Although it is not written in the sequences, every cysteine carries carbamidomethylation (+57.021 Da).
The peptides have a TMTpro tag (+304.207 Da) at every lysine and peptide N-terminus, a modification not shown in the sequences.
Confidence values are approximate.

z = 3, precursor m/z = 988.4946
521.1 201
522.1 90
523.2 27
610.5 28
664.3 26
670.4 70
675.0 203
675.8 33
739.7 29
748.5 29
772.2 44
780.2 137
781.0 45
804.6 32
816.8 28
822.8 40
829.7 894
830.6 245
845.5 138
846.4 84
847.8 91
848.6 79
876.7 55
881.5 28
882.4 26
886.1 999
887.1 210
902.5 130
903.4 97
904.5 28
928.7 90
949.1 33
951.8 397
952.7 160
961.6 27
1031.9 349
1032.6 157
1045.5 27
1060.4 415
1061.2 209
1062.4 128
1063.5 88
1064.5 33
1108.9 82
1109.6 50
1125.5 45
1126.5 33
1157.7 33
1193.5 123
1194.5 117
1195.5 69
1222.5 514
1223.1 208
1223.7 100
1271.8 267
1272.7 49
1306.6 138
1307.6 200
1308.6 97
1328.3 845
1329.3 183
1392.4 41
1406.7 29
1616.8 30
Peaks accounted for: 610.5 b8(2+); 670.4 b3; 675.0 b9(2+); 748.5 y6; 780.2 b11(2+); 829.7 b12(2+); 845.5 y7; 846.4 y7 isotope; 886.1 b13(2+); 902.5 y8; 951.8 b14(2+); 961.6 b6; 1031.9 b15(2+); 1045.5 y9-NH3; 1060.4 b16(2+); 1108.9 b17(2+); 1193.5 y10; 1306.6 y11
Proposed peptide: DHLPPPEEEPLVLMCGPPPMIQY
Confidence in the match: 99%
Runners-up: none found
PTMs: only the fixed ones
Calculated mass: 2962.4603 Da
Error: +0.5 ppm
Share of listed intensity explained: 45%
Bonds covered: 11 of 22
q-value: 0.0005
Protein's organism: Homo sapiens

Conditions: Sample origin: Homo sapiens. Conditions of this sample: material: retina (macular punch inferior to fovea); mixed in multiplex: post-mortem interval 12 h and 18 h, 7 donors; fraction: high pH fraction 22% acetonitrile. Peptides were generated by digestion with trypsin. Mass spectrometer: Orbitrap Eclipse. Fragmentation method: CID. Fragment masses are of low resolution, good to about 0.5 m/z.